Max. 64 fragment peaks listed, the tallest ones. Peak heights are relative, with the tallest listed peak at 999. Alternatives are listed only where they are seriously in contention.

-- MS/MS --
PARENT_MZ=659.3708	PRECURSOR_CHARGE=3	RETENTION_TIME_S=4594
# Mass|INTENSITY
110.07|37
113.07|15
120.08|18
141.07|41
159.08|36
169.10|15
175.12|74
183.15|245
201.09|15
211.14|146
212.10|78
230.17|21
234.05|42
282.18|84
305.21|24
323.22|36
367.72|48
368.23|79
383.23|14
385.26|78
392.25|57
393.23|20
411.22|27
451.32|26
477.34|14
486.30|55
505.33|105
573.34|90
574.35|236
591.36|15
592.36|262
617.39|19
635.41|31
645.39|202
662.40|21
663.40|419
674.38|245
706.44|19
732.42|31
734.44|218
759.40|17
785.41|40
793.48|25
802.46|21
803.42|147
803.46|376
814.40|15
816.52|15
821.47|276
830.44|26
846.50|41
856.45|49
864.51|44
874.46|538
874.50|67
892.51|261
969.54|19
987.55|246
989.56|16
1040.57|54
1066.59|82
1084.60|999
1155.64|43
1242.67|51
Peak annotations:
141.07  SA-18 internal
159.08  SA internal
169.10  AP internal
175.12  y1
183.15  PL-28 internal
201.09  AE internal
211.14  PL internal
282.18  APL internal
305.21  tag ion
368.23  y3-17
385.26  y3
392.25  b1
411.22  PLAE internal
477.34  a2
486.30  y4
505.33  b2
573.34  y5
574.35  b3-18
592.36  b3
635.41  a4
645.39  b4-18
663.40  b4
674.38  y6
706.44  a5
734.44  b5
785.41  y7-18
793.48  a6
803.42  y7
803.46  b6-18
821.47  b6
856.45  y8-18
864.51  a7
874.46  y8
874.50  b7-18
892.51  b7
969.54  y9-18
987.55  y9
989.56  b8
1066.59  y10-18
1084.60  y10
1155.64  y11
1242.67  y12
Proposed sequence: [TMTpro]-SLSAASAPLAETSTPLR, near certain, 99%
Elemental formula: C79[13C]7H147N21[15N]2O29; Theoretical neutral mass: 1975.0911 Da; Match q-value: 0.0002; Observed mass: 1975.091 Da; Order not shown by the fragments: P15-L16

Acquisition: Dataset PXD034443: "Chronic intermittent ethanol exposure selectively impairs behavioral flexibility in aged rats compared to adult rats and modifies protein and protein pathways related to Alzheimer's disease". Sample from Rattus norvegicus. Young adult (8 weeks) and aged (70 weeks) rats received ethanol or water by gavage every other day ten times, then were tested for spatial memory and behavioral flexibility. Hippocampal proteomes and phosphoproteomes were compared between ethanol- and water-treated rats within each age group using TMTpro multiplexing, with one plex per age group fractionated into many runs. The sample: material: hippocampus; time: young adult (8 weeks old at start); tmt mix: ethanol gavage and water gavage rats; fraction: 2. Peptides were produced with trypsin as the protease. Recorded on Q Exactive HF.